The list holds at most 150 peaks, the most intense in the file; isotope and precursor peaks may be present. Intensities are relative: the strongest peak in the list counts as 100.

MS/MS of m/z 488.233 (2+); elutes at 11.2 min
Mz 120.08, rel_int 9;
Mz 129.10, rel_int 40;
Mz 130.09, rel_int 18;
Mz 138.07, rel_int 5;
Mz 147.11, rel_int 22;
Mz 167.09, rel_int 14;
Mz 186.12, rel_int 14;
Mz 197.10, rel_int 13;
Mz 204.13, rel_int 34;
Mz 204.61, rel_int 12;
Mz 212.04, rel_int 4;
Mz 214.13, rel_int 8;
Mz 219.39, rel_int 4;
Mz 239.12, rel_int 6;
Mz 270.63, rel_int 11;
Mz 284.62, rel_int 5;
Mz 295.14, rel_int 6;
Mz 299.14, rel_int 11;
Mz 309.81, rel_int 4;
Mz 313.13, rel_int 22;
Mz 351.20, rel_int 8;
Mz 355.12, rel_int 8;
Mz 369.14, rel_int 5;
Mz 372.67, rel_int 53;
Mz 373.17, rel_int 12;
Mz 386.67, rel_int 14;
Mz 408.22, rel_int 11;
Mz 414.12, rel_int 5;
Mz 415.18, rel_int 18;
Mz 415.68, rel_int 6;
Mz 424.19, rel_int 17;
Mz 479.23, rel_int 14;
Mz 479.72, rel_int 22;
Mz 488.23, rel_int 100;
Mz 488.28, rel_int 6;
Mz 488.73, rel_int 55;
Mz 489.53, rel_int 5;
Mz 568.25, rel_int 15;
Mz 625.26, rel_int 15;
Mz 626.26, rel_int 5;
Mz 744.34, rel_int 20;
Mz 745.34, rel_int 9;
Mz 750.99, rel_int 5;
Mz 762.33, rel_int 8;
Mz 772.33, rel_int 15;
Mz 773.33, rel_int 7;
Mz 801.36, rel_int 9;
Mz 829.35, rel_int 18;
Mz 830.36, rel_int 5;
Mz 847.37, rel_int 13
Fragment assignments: [(147.11, "y1"), (204.13, "y2"), (351.20, "y3"), (408.22, "y4"), (762.33, "y6"), (214.13, "b2"), (284.62, "b4++"), (625.26, "b5"), (313.13, "b5++"), (772.33, "b6"), (386.67, "b6++"), (829.35, "b7"), (415.18, "b7++"), (129.10, "y1-H2O"), (130.09, "y1-NH3"), (186.12, "y2-H2O"), (197.10, "b2-NH3"), (744.34, "a6"), (801.36, "a7"), (479.23, "precursor-H2O++"), (479.72, "precursor-NH3++"), (488.23, "precursor++"), (355.12, "int(H[+57.0215]C[+57.0215])"), (120.08, "F immonium"), (415.68, "b7++ isotope"), (488.73, "precursor++ isotope"), (626.26, "b5 isotope"), (745.34, "a6 isotope"), (773.33, "b6 isotope"), (830.36, "b7 isotope")]
Assignment: GRH[+57.0215]C[+57.0215]GFGK
Confidence: 0.90
Formula: C40H62N16O11S
Explained intensity: 72%
Bonds covered: 5 of 7
From protein: Ribosomal protein L19 (LOC113496638, A0A7E5VTX2)
Taxon: Trichoplusia ni
Order not shown by the fragments: G1-R2, H3-C4

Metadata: Sampled organism(s): Trichoplusia ni. Recorded for this sample: strain: High Five cells; material: purified recombinant human UBR4/KCMF1/CALM1 complex with copurified insect proteins; extract: HisTrap affinity and size-exclusion purification. Digest: trypsin. MS/MS on Orbitrap Exploris 480, fragmentation by HCD.